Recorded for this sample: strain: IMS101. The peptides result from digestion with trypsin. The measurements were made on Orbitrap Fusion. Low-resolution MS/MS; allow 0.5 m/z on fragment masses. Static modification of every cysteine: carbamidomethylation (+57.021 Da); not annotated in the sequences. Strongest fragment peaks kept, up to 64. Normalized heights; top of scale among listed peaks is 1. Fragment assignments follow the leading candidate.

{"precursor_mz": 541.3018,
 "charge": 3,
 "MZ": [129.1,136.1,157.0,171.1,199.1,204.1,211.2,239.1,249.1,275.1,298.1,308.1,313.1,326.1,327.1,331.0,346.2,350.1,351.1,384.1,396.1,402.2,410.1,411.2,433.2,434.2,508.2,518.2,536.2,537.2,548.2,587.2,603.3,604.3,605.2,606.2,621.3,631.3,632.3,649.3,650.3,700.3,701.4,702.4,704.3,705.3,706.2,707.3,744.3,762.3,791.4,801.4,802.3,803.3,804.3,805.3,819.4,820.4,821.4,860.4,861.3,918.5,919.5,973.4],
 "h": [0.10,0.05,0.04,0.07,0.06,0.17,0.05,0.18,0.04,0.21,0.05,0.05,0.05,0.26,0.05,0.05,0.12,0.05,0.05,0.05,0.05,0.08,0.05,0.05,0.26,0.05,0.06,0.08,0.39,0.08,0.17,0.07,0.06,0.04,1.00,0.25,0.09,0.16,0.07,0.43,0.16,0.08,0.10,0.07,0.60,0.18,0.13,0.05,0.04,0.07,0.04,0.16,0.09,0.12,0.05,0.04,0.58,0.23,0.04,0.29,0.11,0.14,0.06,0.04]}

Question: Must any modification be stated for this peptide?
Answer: The answer is no.

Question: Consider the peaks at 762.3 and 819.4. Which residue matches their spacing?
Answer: For a gap of 57.1, the match is glycine (G), with residue mass 57.0.

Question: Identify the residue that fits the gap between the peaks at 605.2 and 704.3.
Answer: A gap of 99.1 fits valine (V), residue mass 99.1.

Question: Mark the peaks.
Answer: 204.1 [y2 +GK], 275.1 [y3 +A], 346.2 [y4 +A], 433.2 [y5 +S], 548.2 [y6 +D], 605.2 [y7 +G], 704.3 [y8 +V], 803.3 [y9 +V], 402.2 [y9 2+], 860.4 [y10 +G], 239.1 [b2 +TH], 326.1 [b3 +S], 536.2 [b5 +PI], 649.3 [b6 +I], 762.3 [b7 +L], 819.4 [b8 +G], 410.1 [b8 2+], 918.5 [b9 +V], 129.1 [y1-H2O], 587.2 [y7-H2O], 308.1 [b3-H2O], 518.2 [b5-H2O], 631.3 [b6-H2O], 744.3 [b7-H2O], 801.4 [b8-H2O], 298.1 [a3], 621.3 [a6], 701.4 [b15-H2O 2+ or b15-NH3 2+], 434.2 [y5 isotope], 537.2 [b5 isotope], 606.2 [y7 isotope], 632.3 [b6-H2O isotope], 650.3 [b6 isotope], 705.3 [y8 isotope], 802.3 [b8-H2O isotope], 804.3 [y9 isotope], 820.4 [b8 isotope], 861.3 [y10 isotope], 919.5 [b9 isotope]

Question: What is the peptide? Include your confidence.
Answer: THSPIILGVVGDSAAGK
Match probability: 99%

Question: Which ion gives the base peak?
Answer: It is y7 at m/z 605.2: the last 7 residues (GDSAAGK), charge 1+.